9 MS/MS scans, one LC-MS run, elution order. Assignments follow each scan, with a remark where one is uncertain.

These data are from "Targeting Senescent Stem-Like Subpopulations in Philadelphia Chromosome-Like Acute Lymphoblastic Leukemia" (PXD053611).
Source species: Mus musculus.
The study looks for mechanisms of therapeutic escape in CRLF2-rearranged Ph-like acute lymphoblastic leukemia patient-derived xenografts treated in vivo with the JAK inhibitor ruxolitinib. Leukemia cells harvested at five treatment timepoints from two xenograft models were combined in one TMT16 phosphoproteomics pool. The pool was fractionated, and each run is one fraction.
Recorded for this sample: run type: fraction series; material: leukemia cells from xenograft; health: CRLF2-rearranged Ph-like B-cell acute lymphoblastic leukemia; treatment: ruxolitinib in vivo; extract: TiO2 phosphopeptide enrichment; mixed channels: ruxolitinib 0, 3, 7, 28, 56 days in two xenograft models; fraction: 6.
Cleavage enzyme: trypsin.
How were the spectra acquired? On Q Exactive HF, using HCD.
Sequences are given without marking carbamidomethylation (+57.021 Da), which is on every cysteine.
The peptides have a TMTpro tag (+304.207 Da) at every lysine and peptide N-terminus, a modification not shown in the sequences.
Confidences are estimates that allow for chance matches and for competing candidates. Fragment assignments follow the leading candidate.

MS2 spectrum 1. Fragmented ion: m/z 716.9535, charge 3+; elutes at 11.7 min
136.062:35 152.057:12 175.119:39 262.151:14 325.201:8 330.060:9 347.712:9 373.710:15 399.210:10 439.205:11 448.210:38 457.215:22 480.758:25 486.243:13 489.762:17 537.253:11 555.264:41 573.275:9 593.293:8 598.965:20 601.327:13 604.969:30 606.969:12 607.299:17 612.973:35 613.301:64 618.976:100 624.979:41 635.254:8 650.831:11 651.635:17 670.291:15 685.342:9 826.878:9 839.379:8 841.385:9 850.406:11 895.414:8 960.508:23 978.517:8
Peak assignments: 175.119: y1, 262.151: y2, 399.210: y3, 486.243: y4, 555.264: y5-H3PO4, 670.291: y6-H3PO4, 373.710: b4-H3PO4^2+, 960.508: b6-H3PO4, 480.758: b6-H3PO4^2+
Call: S[Phospho]RESVDS[Phospho]RDS[Phospho]SHSR - weak, 40%; or SRES[Phospho]VDS[Phospho]RDS[Phospho]SHSR - very weak, 25%
Positional isomers that this scan does not fully resolve.

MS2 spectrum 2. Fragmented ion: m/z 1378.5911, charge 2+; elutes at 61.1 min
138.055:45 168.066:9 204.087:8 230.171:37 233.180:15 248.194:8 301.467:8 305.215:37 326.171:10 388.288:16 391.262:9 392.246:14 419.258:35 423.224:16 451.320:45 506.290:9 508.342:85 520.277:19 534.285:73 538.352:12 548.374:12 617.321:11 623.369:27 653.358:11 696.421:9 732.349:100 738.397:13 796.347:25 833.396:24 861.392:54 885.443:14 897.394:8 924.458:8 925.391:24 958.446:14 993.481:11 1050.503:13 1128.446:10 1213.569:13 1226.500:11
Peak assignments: 451.320: y1, 508.342: y2, 623.369: y3, 738.397: y4, 924.458: y6, 419.258: b1, 534.285: b2, 796.347: b4, 925.391: b5, 993.481: y7-H3PO4, 1050.503: y8-H3PO4, 1213.569: y9-H3PO4, 617.321: b3-CH4SO, 732.349: b4-CH4SO, 861.392: b5-CH4SO, 958.446: b6-CH4SO, 391.262: a1, 506.290: a2, 897.394: a5, 326.171: int PLD, 423.224: int PPLD, 520.277: int PPPLD, 305.215: whole tag
Call: NDM[Oxidation]DEPPPLDYGS[Phospho]GEDDGK at M+1 - strong, 85%
PTMs: oxidation on M3 and phosphorylation on S13
Stretches of unproven order: M3-D4, P6-S13, G14-E15

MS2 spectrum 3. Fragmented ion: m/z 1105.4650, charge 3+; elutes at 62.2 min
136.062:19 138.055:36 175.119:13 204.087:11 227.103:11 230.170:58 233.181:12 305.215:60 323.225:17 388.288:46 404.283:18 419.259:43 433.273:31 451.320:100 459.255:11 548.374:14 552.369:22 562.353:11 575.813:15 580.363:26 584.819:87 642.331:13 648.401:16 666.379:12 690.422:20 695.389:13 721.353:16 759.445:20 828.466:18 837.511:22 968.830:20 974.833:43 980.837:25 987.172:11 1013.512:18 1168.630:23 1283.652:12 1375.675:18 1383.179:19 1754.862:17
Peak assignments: 451.320: y1, 552.369: y2, 837.511: y4, 419.259: y4^2+, 433.273: b1, 690.422: b3, 1168.630: y7-H3PO4, 584.819: y7-H3PO4^2+, 1283.652: y8-H3PO4, 642.331: y8-H3PO4^2+, 759.445: b4-H3PO4, 305.215: whole tag
Call: QTRS[Phospho]S[Phospho]GS[Phospho]ETEQVVDFS[Phospho]DRETK - very weak, 30%; or QTRS[Phospho]S[Phospho]GSET[Phospho]EQVVDFS[Phospho]DRETK - very weak, 20%; or QTRS[Phospho]SGS[Phospho]ET[Phospho]EQVVDFS[Phospho]DRETK - very weak, 15%; or QTRSS[Phospho]GS[Phospho]ET[Phospho]EQVVDFS[Phospho]DRETK - very weak, 10%
Positional isomers that this scan does not fully resolve.

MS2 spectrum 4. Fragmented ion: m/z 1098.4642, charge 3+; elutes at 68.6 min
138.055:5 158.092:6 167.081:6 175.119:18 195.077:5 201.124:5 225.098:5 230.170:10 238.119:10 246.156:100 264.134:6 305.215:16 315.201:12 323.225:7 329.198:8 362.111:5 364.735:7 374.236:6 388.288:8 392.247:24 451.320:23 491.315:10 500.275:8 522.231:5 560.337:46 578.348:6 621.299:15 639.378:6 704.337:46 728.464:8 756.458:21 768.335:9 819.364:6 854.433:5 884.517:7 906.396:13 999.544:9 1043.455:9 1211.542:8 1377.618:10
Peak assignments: 175.119: y1, 246.156: y2, 621.299: y5, 768.335: y6, 392.247: b1, 491.315: b2, 854.433: b5, 158.092: y1-NH3, 704.337: y6-CH4SO, 819.364: y7-CH4SO, 560.337: b3-H3PO4, 756.458: b5-H3PO4, 884.517: b6-H3PO4, 999.544: b7-H3PO4, 305.215: whole tag
Call: SVS[Phospho]PVQDLDDDTPPSPAHS[Phospho]DM[Oxidation]PYDAR at M+1 - very weak, 35%; or SVS[Phospho]PVQDLDDDTPPS[Phospho]PAHSDM[Oxidation]PYDAR at M+1 - very weak, 30%; or SVS[Phospho]PVQDLDDDT[Phospho]PPSPAHSDM[Oxidation]PYDAR at M+1 - very weak, 25%
Positional isomers that this scan does not fully resolve.

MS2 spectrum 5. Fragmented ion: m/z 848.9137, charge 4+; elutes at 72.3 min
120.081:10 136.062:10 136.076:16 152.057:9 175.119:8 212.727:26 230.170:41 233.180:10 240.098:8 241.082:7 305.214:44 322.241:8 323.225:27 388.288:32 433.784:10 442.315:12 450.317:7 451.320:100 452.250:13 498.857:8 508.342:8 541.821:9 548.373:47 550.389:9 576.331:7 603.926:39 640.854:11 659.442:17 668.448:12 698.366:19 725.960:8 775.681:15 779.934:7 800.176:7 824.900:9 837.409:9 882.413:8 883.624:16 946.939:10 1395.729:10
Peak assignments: 451.320: y1, 883.624: y2, 442.315: y2^2+, 498.857: y3^2+, 603.926: y5^2+, 668.448: y6^2+, 725.960: y7^2+, 433.784: b2^2+, 541.821: b4^2+, 659.442: y6-H2O^2+, 576.331: b5-H3PO4^2+, 640.854: b6-H3PO4^2+, 1395.729: b7-H3PO4, 698.366: b7-H3PO4^2+, 305.214: whole tag
Call: KESES[Phospho]EDS[Phospho]S[Phospho]DDEPLIKK - strong, 90%; or KES[Phospho]ESEDS[Phospho]S[Phospho]DDEPLIKK - very weak, 5%
Positional isomers that this scan does not fully resolve.
PTMs: phosphorylation on S5, phosphorylation on S8 and phosphorylation on S9
Stretches of unproven order: K1-E2, S3-E4, S5-D10, P13-L14

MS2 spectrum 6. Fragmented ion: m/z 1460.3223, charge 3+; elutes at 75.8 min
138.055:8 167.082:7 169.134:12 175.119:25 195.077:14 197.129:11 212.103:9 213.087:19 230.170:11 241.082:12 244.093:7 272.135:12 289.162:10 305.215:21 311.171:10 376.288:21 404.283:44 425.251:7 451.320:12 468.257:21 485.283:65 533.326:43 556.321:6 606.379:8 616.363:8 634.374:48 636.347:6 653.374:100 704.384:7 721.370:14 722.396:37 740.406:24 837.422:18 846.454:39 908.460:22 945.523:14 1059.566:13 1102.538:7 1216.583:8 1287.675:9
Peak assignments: 175.119: y1, 289.162: y2, 485.283: y4, 556.321: y5, 653.374: y6, 404.283: b1, 533.326: b2, 634.374: b3, 846.454: b5, 945.523: b6, 1059.566: b7, 1287.675: b9, 272.135: y2-NH3, 468.257: y4-NH3, 636.347: y6-NH3, 722.396: y7-H3PO4, 837.422: y8-H3PO4, 908.460: y9-H3PO4, 1102.538: y11-H3PO4, 1216.583: y12-H3PO4, 616.363: b3-H2O, 376.288: a1, 606.379: a3, 169.134: int PV-CO, 197.129: int PV, 213.087: int PD, 244.093: int DQ, 311.171: int PVN, 305.215: whole tag
Call: VETPDVNLDQEEEIQM[Oxidation]ETDEGQGGVNGHADS[Phospho]PAPVNR at M+2 - strong, 90%
PTMs: oxidation on M16 and phosphorylation on S31
Stretches of unproven order: P4-D5, L8-D9, Q10-S31, P34-V35

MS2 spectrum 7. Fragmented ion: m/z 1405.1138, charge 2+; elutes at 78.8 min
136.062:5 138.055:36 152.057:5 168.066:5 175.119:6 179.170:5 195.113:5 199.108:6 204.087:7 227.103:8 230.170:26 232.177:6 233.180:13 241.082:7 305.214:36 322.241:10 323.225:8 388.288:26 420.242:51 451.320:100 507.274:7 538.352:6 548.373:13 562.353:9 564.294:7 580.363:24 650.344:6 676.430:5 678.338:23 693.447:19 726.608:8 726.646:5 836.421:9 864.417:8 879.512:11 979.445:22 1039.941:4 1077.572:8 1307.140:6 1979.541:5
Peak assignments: 451.320: y1, 580.363: y2, 693.447: y3, 879.512: y5, 420.242: b1, 507.274: b2, 564.294: b3, 678.338: b4, 864.417: b5, 979.445: b6, 562.353: y2-H2O, 1077.572: y7-H3PO4, 650.344: a4, 836.421: a5, 305.214: whole tag
Call: DSGNWDT[Phospho]SGSELS[Phospho]EGELEK at M+1 - weak, 40%; or DSGNWDTS[Phospho]GSELS[Phospho]EGELEK at M+1 - very weak, 30%; or DSGNWDTSGS[Phospho]ELS[Phospho]EGELEK at M+1 - very weak, 20%
Positional isomers that this scan does not fully resolve.

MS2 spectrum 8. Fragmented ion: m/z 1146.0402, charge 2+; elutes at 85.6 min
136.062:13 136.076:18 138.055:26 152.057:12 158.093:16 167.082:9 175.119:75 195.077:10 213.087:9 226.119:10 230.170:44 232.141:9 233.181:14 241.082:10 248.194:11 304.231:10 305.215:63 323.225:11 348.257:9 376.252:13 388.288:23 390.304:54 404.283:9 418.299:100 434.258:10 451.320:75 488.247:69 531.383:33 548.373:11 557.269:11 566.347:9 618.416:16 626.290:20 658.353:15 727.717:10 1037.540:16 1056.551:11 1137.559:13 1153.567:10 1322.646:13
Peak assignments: 175.119: y1, 488.247: y4, 418.299: b1, 531.383: b2, 618.416: b3, 1137.559: b8, 1322.646: b10, 158.093: y1-NH3, 557.269: y5-H3PO4, 390.304: a1, 305.215: whole tag
Call: LLSSSDDDANILSS[Phospho]PTDR at M+1 - moderate, 75%

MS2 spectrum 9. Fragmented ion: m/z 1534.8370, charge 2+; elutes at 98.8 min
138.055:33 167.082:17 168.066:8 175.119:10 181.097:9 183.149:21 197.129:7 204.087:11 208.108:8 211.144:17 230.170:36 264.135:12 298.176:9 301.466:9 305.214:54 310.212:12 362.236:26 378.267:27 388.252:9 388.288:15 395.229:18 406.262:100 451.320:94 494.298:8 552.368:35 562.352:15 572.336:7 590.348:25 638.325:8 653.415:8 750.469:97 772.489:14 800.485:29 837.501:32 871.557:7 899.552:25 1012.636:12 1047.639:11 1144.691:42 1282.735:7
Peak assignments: 451.320: y1, 552.368: y2, 653.415: y3, 750.469: y4, 837.501: y5, 1047.639: y7, 1144.691: y8, 406.262: b1, 590.348: b3, 800.485: b5, 572.336: b3-H2O, 378.267: a1, 562.352: a3, 772.489: a5, 183.149: int PL-CO, 211.144: int PL, 298.176: int SPL, 395.229: int PSPL, 305.214: whole tag
Call: TPSPLALEDTVELSS[Phospho]PPLSPTTK - moderate, 70%; or TPSPLALEDTVELS[Phospho]SPPLSPTTK - very weak, 10%; or TPSPLALEDT[Phospho]VELSSPPLSPTTK - very weak, 10%
Positional isomers that this scan does not fully resolve.